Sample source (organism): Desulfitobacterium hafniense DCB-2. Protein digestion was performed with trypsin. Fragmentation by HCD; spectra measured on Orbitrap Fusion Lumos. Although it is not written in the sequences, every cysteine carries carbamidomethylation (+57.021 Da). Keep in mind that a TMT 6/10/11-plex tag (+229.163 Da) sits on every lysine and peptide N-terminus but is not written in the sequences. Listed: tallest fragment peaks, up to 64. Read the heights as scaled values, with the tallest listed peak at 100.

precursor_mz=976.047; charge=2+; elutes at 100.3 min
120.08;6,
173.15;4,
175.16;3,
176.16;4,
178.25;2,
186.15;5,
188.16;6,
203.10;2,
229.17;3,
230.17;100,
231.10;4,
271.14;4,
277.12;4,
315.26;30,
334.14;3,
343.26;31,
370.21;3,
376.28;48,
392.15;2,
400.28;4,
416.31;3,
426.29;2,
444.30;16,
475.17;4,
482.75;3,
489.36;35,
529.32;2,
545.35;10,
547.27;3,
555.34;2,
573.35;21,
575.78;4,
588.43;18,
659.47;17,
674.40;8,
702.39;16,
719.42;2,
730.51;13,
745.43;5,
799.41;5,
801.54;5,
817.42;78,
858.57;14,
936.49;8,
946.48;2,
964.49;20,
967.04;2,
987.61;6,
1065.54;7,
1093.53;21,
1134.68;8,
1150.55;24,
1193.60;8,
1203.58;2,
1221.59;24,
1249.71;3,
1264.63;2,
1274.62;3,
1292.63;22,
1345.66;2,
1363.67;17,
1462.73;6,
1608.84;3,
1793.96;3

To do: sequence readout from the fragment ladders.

The precursor appears at m/z 976.047 with charge 2+; its neutral mass is 1950.079 Da.

y series, C-terminal end first, starting from the mass of water plus a proton (19.018):
y1 376.28: +357.26 = K(+229.16)
y2 489.36: +113.08 = L/I
y3 588.43: +99.07 = V
y4 659.47: +71.04 = A
y5 730.51: +71.04 = A
y6 801.54: +71.03 = A
y7 858.57: +57.03 = G
y8 987.61: +129.04 = E
y9 1134.68: +147.07 = F
y10 1249.71: +115.03 = D
y ion 1608.84: +359.13 = a gap, left open
MH+ - last y ion: 342.25 = L/I with the terminal +229.16

b series | from N-terminus | start H+ (1.007):
b1 343.26: +342.25 = L/I with the terminal +229.16
b2 444.30: +101.04 = T
b3 573.35: +129.05 = E
b4 702.39: +129.04 = E
b5 817.42: +115.03 = D
b6 964.49: +147.07 = F
b7 1093.53: +129.04 = E
b8 1150.55: +57.02 = G
b9 1221.59: +71.04 = A
b10 1292.63: +71.04 = A
b11 1363.67: +71.04 = A
b12 1462.73: +99.06 = V
From the last b ion to the whole peptide (MH+ - H2O): 470.35 = a gap that may be K(+229.16) + L/I (this step gives no order)

Matched peptide: ITEEDFEGAAAVIK. Calculated mass: 1950.072 Da. Note that the steps do not separate L from I.

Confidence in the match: 0.99
Assignments:
Imm-F: 120.08
int(TE-CO): 203.10
cleaved tag: 230.17
int(TE): 231.10
int(GAAA): 271.14
int(FE): 277.12
a1: 315.26
int(FEG): 334.14
b1: 343.26
y1: 376.28
int(EDF): 392.15
a2: 416.31
b2-H2O: 426.29
b2: 444.30
int(TEED): 475.17
y2: 489.36
a3: 545.35
b3-H2O: 555.34
b3: 573.35
y3: 588.43
y4: 659.47
a4: 674.40
b4: 702.39
y5: 730.51
b5-H2O: 799.41
y6: 801.54
b5: 817.42
y7: 858.57
a6: 936.49
b6-H2O: 946.48
b6: 964.49
precursor-H2O++: 967.04
y8: 987.61
a7: 1065.54
b7: 1093.53
y9: 1134.68
b8: 1150.55
a9: 1193.60
b9-H2O: 1203.58
b9: 1221.59
y10: 1249.71
a10: 1264.63
b10-H2O: 1274.62
b10: 1292.63
b11-H2O: 1345.66
b11: 1363.67
b12: 1462.73
y13: 1608.84